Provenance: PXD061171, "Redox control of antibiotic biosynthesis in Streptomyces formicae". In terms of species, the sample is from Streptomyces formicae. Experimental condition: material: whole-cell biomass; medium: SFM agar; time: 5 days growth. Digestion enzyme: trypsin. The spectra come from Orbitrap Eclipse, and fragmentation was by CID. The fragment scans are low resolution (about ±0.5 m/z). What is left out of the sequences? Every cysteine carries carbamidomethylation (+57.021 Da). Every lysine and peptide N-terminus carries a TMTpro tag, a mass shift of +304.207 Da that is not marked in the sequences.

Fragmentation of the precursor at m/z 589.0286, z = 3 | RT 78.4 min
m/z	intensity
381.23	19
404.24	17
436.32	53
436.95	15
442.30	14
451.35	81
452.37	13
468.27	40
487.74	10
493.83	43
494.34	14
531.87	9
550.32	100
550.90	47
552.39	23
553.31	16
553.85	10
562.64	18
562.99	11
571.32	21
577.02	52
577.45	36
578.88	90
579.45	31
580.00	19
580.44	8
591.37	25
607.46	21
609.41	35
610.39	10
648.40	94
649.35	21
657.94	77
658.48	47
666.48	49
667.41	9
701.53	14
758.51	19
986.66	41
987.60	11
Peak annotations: 404.24 -> b1+, 436.32 -> b6++, 451.35 -> y1+, 452.37 -> y1+ isotope, 493.83 -> b7++, 550.32 -> b8++, 552.39 -> y2+, 578.88 -> b9++, 591.37 -> y3-H2O+, 607.46 -> b10++, 609.41 -> y3+, 610.39 -> y3+ isotope, 657.94 -> b11++, 666.48 -> y4+, 667.41 -> y4+ isotope, 701.53 -> b4+, 758.51 -> b5+, 986.66 -> b7+, 987.60 -> b7+ isotope
Peptide call: VPTVGIDIGGTK (very strong)
PTMs: only the fixed ones; Intensity explained: 57%; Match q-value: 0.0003; Precursor neutral mass: 1764.064 Da